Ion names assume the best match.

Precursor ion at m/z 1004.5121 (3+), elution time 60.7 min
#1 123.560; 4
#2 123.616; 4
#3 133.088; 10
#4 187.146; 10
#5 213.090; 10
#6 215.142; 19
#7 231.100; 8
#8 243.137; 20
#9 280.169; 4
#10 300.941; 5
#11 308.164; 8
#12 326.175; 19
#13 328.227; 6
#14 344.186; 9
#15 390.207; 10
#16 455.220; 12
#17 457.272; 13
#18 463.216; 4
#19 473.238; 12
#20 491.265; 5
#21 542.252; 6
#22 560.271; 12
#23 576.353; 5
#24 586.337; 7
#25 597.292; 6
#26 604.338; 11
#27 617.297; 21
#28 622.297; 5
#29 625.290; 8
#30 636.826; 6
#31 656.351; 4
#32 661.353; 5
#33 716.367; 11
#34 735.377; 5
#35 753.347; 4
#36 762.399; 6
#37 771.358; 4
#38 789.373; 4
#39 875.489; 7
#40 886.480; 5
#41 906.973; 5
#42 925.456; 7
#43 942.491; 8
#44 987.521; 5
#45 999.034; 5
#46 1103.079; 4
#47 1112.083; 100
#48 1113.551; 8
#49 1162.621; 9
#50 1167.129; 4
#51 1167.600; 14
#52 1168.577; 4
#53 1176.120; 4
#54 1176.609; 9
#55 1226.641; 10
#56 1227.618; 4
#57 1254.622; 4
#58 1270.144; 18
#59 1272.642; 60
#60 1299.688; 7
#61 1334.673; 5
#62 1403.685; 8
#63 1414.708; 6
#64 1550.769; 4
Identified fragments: 604.34 (y6), 661.35 (y7 +G), 762.40 (y8 +T), 875.49 (y9 +L), 1162.62 (y12 +GMV), 1299.69 (y13 +H), 1414.71 (y14 +D), 906.97 (y18^2+), 942.49 (y19^2+ +A), 999.03 (y20^2+ +L), 1112.08 (y22^2+ +PE), 1176.12 (y23^2+ +Q), 1226.64 (y24^2+ +T), 1270.14 (y25^2+ +S), 1334.67 (y26^2+ +E), 231.10 (b2 +ET), 344.19 (b3 +L), 789.37 (b7), 925.46 (b17^2+), 1103.08 (y22-H2O^2+), 1167.60 (y23-NH3^2+), 213.09 (b2-H2O), 326.18 (b3-H2O), 455.22 (b4-H2O), 542.25 (b5-H2O), 771.36 (b7-H2O), 187.15 (TL-CO internal), 215.14 (TL internal), 243.14 (LE internal), 597.29 (PELAAD internal)
First choice: ETLESTQPELAADVIDHGMVLTGGGAMLR
ID confidence: 99%
Modifications: none | Chemical formula: C127H211N35O45S2 | Calculated monoisotopic mass: 3010.4740 Da | Error: +13.4 ppm | Matched intensity: 55% | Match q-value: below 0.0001 | Observed mass: 3010.514 Da

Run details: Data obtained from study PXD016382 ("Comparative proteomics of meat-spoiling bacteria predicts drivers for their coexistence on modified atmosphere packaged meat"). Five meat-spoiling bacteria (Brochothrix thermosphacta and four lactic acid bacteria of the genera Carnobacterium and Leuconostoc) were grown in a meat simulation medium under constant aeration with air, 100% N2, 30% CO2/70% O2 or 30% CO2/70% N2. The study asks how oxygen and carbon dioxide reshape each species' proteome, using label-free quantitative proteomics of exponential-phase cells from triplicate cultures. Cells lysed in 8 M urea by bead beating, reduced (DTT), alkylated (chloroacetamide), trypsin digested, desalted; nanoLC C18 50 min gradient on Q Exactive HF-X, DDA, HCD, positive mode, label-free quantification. Sample details: material: bacterial cells; medium: meat simulation medium; time: exponential growth phase. The protein sample was treated with trypsin for digestion. Fragmentation: HCD; instrument: Q Exactive HF-X.